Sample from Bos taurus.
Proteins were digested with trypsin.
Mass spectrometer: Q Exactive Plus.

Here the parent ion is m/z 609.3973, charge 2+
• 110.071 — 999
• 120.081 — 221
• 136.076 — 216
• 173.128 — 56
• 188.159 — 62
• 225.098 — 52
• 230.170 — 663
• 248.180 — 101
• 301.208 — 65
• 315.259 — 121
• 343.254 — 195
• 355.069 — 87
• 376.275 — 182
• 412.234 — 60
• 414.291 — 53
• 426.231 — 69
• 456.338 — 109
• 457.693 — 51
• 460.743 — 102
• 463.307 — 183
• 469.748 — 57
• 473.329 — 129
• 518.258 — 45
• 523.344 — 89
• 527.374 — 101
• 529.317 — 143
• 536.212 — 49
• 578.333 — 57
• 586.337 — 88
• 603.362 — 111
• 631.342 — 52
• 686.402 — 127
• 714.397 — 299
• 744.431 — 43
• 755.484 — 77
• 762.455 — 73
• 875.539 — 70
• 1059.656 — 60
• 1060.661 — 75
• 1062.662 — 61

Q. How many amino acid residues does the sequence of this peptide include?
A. Residue count: 7.

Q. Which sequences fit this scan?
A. {"(tmt)-LIAIDSK(tmt)": "almost certain"}

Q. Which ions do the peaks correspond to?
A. 230.170 [cleaved tag]; 315.259 [a1]; 343.254 [b1]; 376.275 [y1]; 456.338 [b2]; 463.307 [y2]; 527.374 [b3]; 578.333 [y3]; 755.484 [b5]; 762.455 [y5]; 875.539 [y6]

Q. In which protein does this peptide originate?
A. Complement C3 (C3, Q2UVX4), residues 1091 to 1097; number of other genes with the same peptide: 3.

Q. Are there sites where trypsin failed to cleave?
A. No missed cleavages.